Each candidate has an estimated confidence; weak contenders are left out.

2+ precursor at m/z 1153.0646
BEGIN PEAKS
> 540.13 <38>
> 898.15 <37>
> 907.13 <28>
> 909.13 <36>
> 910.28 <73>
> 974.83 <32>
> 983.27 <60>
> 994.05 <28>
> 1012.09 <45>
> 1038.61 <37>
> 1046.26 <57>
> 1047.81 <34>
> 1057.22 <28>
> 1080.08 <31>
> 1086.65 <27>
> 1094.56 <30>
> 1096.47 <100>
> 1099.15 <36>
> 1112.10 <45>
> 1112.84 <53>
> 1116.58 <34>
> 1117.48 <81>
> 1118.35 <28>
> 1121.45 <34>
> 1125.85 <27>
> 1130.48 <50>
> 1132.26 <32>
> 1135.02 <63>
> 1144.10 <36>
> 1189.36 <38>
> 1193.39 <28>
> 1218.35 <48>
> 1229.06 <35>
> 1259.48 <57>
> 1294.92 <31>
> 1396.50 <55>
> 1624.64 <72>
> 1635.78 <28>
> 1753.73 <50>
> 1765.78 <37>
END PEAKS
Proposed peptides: {"IPEIVEC[Nethylmaleimide]HFTTGPYTMLTK": "confident"}
Elemental formula: C105H161N23O31S2
Calculated mass: 2304.1170 Da
Precursor mass error: -1.0 ppm
Backbone bonds with an ion: 11 of 18
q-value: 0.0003
Neutral mass: 2304.115 Da
Assigned peaks: y8 (910.28) | y10 (1112.10) | y11 (1259.48) | y12 (1396.50) | y13 (1624.64) | y14 (1753.73) | y16 2+ (983.27) | y17 2+ (1047.81) | y18 2+ (1096.47) | b7 (909.13) | b8 (1046.26) | b9 (1193.39) | b15 2+ (907.13) | b18 2+ (1080.08) | y10-H2O (1094.56) | parent-H2O 2+ (1144.10)

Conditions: The digestion used trypsin. Spectra were recorded on Orbitrap Fusion Lumos using CID fragmentation. The fragment scans are low resolution (about ±0.5 m/z).